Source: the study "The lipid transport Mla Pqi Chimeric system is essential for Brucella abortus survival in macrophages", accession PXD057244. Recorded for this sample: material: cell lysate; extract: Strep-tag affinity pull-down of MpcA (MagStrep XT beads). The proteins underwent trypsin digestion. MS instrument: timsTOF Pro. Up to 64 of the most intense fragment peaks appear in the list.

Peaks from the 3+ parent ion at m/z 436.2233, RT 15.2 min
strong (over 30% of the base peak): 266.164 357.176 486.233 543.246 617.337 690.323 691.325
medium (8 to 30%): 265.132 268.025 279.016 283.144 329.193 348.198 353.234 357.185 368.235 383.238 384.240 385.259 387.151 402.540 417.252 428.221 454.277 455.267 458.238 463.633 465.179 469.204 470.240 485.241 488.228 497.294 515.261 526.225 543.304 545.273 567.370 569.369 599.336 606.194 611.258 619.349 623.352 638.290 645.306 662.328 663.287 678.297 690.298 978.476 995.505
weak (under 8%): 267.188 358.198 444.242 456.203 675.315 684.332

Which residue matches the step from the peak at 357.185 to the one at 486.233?
Taking the difference yields 129.048, in agreement with glutamate (E), residue mass 129.043.

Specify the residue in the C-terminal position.
Lysine, K.

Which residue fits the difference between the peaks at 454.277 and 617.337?
The peaks are 163.060 apart, matching tyrosine (Y) with residue mass 163.063.

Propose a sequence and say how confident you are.
REAEGFYAVHK
Certainty: 99%

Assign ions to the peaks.
383.238  y3 +VHK
454.277  y4 +A
617.337  y5 +Y
357.185  b3 +REA
486.233  b4 +E
543.246  b5 +G
690.323  b6 +F
469.204  b4-NH3
526.225  b5-NH3
329.193  a3
387.151  int. EAEG

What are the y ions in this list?
y3, y4 and y5.

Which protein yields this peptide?
Nucleoside diphosphate kinase (ndk, Q57E46), residues 45 to 55.

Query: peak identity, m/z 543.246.
m/z: 543.246 | Ion: b5 | Description: the first 5 residues (REAEG), charge 1+

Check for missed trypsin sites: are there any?
Cleavage did not occur after R1; the total is 1.